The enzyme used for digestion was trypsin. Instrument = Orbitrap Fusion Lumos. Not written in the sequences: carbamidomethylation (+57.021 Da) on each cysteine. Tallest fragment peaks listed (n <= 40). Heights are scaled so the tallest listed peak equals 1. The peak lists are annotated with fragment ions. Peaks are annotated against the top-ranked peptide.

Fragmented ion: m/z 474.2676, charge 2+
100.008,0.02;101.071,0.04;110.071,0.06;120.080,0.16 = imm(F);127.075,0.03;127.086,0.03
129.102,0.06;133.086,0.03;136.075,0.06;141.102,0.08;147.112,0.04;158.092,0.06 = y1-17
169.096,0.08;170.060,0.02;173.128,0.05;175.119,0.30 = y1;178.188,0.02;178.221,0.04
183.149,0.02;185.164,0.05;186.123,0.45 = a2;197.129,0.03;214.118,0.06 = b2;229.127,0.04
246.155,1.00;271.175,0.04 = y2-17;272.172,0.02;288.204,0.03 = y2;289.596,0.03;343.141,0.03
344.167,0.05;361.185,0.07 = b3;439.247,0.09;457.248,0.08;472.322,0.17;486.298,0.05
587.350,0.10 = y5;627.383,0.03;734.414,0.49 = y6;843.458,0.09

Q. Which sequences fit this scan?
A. VNFEAVLR
How sure: 0.90

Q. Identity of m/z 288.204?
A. The signal at m/z 288.204 corresponds to y2, namely the last 2 residues (LR), charge 1+.

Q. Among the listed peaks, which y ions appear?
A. y1, y2, y5 and y6.